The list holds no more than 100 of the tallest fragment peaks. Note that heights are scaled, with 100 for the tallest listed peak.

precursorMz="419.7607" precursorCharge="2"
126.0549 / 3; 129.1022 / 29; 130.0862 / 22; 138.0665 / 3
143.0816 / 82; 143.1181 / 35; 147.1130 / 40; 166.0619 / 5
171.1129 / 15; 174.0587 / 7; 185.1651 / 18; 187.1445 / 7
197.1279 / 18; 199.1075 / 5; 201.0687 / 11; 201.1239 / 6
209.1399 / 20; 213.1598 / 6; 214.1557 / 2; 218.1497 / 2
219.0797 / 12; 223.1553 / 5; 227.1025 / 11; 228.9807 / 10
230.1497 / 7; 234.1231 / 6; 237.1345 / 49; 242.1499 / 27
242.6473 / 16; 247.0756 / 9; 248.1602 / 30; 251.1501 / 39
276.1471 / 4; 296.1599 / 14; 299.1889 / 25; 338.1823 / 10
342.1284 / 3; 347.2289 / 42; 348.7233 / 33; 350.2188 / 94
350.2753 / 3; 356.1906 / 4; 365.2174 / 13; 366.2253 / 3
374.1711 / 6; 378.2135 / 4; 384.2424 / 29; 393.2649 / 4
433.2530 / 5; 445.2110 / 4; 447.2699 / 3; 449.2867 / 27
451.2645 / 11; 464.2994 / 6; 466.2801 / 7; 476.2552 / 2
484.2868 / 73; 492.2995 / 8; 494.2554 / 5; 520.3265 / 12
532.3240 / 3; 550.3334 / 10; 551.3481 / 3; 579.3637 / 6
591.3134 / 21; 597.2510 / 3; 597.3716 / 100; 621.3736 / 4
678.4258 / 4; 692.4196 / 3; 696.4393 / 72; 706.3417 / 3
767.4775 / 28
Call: AAVLHVTK (99%)
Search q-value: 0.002; Observed mass: 837.507 Da; Order taken from the database: none
Fragment ions: y1 = 147.1130 | y2 = 248.1602 | y3 = 347.2289 | y4 = 484.2868 | y4²⁺ = 242.6473 | y5 = 597.3716 | y5²⁺ = 299.1889 | y6 = 696.4393 | y6²⁺ = 348.7233 | y7 = 767.4775 | y7²⁺ = 384.2424 | b2 = 143.0816 | b3 = 242.1499 | y1-H2O = 129.1022 | y1-NH3 = 130.0862 | y2-H2O = 230.1497 | y4-H2O = 466.2801 | y5-H2O = 579.3637 | y6-H2O = 678.4258 | a3 = 214.1557 | AV-CO internal = 143.1181 | AV internal = 171.1129 | VL-CO internal = 185.1651 | VT internal = 201.1239 | HV-CO internal = 209.1399 | VL internal = 213.1598 | LH-CO internal = 223.1553 | HV internal = 237.1345 | LH internal = 251.1501 | HVT internal = 338.1823 | VLH internal = 350.2188 | VLHV internal = 449.2867 | LHVT internal = 451.2645

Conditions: Conditions of this sample: organism: Metallosphaera javensis; material: whole cells; treatment: none (host monoculture). enzyme=trypsin. Fragmentation by HCD; spectra measured on Orbitrap Exploris 480.